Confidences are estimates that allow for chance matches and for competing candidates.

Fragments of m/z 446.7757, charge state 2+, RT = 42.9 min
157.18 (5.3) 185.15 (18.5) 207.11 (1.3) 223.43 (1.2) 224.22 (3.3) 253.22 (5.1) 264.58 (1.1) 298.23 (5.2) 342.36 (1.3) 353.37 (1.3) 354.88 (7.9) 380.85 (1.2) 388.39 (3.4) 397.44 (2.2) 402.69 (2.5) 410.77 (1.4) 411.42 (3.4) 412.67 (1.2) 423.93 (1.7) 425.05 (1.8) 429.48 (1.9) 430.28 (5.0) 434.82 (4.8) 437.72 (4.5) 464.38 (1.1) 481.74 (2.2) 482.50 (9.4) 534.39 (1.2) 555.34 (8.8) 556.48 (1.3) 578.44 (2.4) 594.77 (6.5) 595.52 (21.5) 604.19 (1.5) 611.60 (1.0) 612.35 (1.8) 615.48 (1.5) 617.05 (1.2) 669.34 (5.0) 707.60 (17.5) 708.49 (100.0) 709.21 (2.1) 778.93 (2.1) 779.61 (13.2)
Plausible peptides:
1. IALLEEAK[+6.0201] (fairly high)
Modified residues: a heavy SILAC label on K8 | Elemental formula: C34[13C]6H71N9O13 | Calculated monoisotopic mass: 891.5373 Da | Matched intensity: 68% | Bond coverage: 5 of 7 | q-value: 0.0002 | Precursor neutral mass: 891.537 Da | Stretches of unproven order: A7-K8
Assigned peaks:
157.18 → a_2
185.15 → b_2
224.22 → y_2
298.23 → b_3
354.88 → y_6^2
411.42 → b_4
482.50 → y_4
578.44 → y_5-NH3
595.52 → y_5
669.34 → b_6
708.49 → y_6
779.61 → y_7

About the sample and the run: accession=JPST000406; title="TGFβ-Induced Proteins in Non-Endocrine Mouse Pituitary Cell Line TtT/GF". organism=Mus musculus. Recorded for this sample: strain: TtT/GF; material: cultured cells; silac mix: vehicle (light) and TGFβ (heavy); fraction: fraction 4. Protease for the digest: trypsin. Instrument | LTQ Orbitrap. Fragments were measured at unit resolution, so match them within 0.5 m/z.